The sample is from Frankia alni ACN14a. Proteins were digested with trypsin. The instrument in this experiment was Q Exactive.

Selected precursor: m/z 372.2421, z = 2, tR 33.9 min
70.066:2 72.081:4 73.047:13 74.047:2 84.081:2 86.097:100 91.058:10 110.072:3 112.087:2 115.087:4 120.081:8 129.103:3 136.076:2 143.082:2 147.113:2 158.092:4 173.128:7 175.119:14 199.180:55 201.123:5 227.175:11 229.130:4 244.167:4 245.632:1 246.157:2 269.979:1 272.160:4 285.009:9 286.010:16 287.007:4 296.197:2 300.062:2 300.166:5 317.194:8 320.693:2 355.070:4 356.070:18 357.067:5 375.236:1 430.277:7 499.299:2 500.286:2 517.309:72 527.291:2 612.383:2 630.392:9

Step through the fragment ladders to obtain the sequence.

The precursor appears at m/z 372.2421 with charge 2+; its neutral mass is 742.470 Da.

y ladder, starting at 19.018 for water plus a proton, read from the C-terminus:
y1 175.119: +156.101 = R
y2 246.157: +71.038 = A
y3 317.194: +71.037 = A
y4 430.277: +113.083 = L/I
y5 517.309: +87.032 = S
y6 630.392: +113.083 = L/I
Gap from the last y ion to MH+: 113.08 = L/I

Match = LLSLAAR, mass (calc.) = 742.470 Da. Caveat: nothing in these steps tells L from I.

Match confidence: 0.99
Assignments: {"86.097": "Imm-L/I", "112.087": "Imm-R-NH3", "115.087": "int(AA-CO)", "143.082": "int(AA)", "158.092": "y1-NH3", "173.128": "int(LS-CO)", "175.119": "y1", "199.180": "a2", "201.123": "int(LS)", "227.175": "b2", "229.130": "y2-NH3", "246.157": "y2", "272.160": "int(SLA)", "296.197": "b3-H2O", "300.166": "y3-NH3", "317.194": "y3", "430.277": "y4", "499.299": "y5-H2O", "500.286": "y5-NH3", "517.309": "y5", "612.383": "y6-H2O", "630.392": "y6"}